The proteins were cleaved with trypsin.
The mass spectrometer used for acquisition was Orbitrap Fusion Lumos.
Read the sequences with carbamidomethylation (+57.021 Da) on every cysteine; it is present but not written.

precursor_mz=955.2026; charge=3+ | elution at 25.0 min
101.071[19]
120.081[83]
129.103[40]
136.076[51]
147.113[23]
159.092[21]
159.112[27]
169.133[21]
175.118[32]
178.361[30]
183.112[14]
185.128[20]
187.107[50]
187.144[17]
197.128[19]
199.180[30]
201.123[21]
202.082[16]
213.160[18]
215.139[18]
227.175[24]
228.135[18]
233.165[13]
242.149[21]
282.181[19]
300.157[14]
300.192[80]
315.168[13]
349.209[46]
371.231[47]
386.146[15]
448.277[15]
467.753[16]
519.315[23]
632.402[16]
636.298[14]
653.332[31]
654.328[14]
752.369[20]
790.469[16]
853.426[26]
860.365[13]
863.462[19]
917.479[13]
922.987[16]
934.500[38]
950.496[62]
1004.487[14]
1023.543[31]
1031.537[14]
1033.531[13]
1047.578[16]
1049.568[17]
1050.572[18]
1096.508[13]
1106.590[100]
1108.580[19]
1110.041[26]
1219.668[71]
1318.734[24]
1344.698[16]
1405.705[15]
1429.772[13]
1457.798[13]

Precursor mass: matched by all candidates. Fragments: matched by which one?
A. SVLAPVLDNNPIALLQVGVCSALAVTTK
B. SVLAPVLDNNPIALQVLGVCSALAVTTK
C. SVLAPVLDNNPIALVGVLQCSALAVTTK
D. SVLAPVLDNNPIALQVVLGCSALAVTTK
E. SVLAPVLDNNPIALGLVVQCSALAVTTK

Candidate B. Match counts for b and y ions: 13 for A, 15 for B, 11 for C, 13 for D and 11 for E.

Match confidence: confident, 99%
Ions assigned:
mz,ion
101.071,imm Q
129.103,y1-H2O
147.113,y1
159.112,a2
169.133,internal PV-CO
183.112,internal VT-H2O
185.128,internal LA
187.107,b2
197.128,internal PV
201.123,internal VT
213.160,internal VL
228.135,internal QV
242.149,internal LQ
282.181,b3-H2O
300.192,b3
349.209,y3
371.231,b4
448.277,y4
519.315,y5
632.402,y6
790.469,y8
950.496,y9
1023.543,b10
1031.537,y10-H2O
1049.568,y10
1050.572,y10 iso1
1106.590,y11
1219.668,y12
1318.734,y13
1429.772,y14-NH3